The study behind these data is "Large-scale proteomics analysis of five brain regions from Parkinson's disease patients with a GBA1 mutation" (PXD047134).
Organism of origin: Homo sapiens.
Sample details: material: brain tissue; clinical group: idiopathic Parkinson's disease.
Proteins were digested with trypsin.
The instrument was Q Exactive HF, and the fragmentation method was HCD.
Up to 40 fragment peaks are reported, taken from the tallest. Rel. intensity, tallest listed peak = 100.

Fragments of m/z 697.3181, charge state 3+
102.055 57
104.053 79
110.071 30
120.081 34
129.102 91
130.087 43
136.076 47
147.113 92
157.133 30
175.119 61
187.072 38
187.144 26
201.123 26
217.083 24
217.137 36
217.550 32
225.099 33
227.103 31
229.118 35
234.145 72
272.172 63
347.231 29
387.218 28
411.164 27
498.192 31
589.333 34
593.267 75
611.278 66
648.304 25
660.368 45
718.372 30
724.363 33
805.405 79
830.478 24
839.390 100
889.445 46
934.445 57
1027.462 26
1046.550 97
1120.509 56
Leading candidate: SHN(+0.98)ASIIDMGEESENQLSK - highly likely
Chemical formula: C84H136N24O36S
Monoisotopic mass: 2088.9270 Da
Precursor error: +2.6 ppm
Explained intensity: 67%
Backbone bonds with an ion: 15 of 18
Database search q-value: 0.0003
Protein match: Calcium-dependent secretion activator 1 (CADPS, Q9ULU8)
Precursor neutral mass: 2088.932 Da
Order taken from the database: S1-H2, N3-A4, N15-Q16
Assignments: 102.055 is immonium E, 104.053 is immonium M, 110.071 is immonium H, 129.102 is y_1-H2O, 130.087 is y_1-NH3, 147.113 is y_1, 187.072 is internal N(+0.98)A, 201.123 is internal SI, 217.083 is internal ES, 225.099 is b_2, 229.118 is internal ID, 234.145 is y_2, 347.231 is y_3, 411.164 is b_4, 498.192 is b_5, 589.333 is y_5, 593.267 is b_6-H2O, 611.278 is b_6, 718.372 is y_6, 724.363 is b_7, 805.405 is y_7, 839.390 is b_8, 934.445 is y_8, 1027.462 is b_10, 1120.509 is y_10